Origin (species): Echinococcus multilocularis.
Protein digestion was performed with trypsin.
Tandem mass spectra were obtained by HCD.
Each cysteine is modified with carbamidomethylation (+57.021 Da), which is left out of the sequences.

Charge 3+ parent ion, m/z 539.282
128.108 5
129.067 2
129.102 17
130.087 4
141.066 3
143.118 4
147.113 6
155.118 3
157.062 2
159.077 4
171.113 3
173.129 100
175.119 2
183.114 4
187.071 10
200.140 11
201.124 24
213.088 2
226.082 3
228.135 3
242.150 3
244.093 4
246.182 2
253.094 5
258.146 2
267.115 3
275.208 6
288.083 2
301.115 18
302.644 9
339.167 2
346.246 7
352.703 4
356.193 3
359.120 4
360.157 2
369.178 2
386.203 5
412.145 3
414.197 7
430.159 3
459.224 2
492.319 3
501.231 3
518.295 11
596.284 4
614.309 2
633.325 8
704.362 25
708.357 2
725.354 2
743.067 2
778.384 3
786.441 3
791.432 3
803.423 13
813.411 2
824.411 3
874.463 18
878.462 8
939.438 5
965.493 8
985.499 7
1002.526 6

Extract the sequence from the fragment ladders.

Precursor record: m/z 539.282 | charge 3+ | neutral mass 1614.824 Da.

y series, C-terminal end first, starting from the mass of water plus a proton (19.018):
y1 147.113: +128.095 = K
y2 275.208: +128.095 = K
y3 346.246: +71.038 = A
y5 518.295: +172.049 = possibly D + G
y6 633.325: +115.030 = D
y7 704.362: +71.037 = A
y8 803.423: +99.061 = V
y9 874.463: +71.040 = A
y10 1002.526: +128.063 = Q
Last y -> MH+ (whole peptide): 613.31 = a stretch that the mass alone does not identify

b ladder, read from the N-terminal end, beginning with a proton (1.007):
b2 201.124: +200.117 = possibly L/I + S, or T + V
b3 258.146: +57.022 = G
b5 501.231: +243.085 = possibly D + Q, or E + N, or G + W
b 813.411: +312.180 = a stretch that the mass alone does not identify

From b 501.231, y 1002.526 and the neutral mass: 113.08 = L/I

What the steps support is [200.117]G[243.085]LQAVAD[172.049]AKK; they leave the rest open. Any L could be I.

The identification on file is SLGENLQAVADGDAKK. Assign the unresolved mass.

- SL: calculated 200.116, observed 200.117
- EN: calculated 243.086, observed 243.085
- GD: calculated 172.048, observed 172.049
Calculated mass 1614.821 Da; observed 1614.824 Da.

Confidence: 99%
Fragment annotation:
m/z 173.129: a2
m/z 704.362: y7
m/z 201.124: b2
m/z 874.463: y9
m/z 301.115: internal GEN
m/z 129.102: y1-H2O
m/z 803.423: y8
m/z 518.295: y5
m/z 200.140: internal AK
m/z 187.071: internal GE
m/z 633.325: y6
m/z 346.246: y3
m/z 985.499: y10-NH3
m/z 414.197: internal LGEN
m/z 147.113: y1
m/z 275.208: y2
m/z 1002.526: y10
m/z 359.120: internal ADGD
m/z 159.077: internal GE-CO
m/z 143.118: internal LG-CO
m/z 130.087: y1-NH3
m/z 183.114: b2-H2O
m/z 244.093: internal EN
m/z 242.150: internal LQ
m/z 228.135: internal NL
m/z 356.193: internal NLQ
m/z 171.113: internal LG
m/z 501.231: b5
m/z 226.082: internal EN-H2O
m/z 288.083: internal DGD
m/z 369.178: b4-H2O
m/z 813.411: b8
m/z 258.146: b3
m/z 708.357: y14++
m/z 725.354: b7-NH3
Probable second peptide in the scan: LSSSPDFVVK [z=2] - y2 246.182, y4 492.319, y7 791.432, y8 878.462, y9 965.493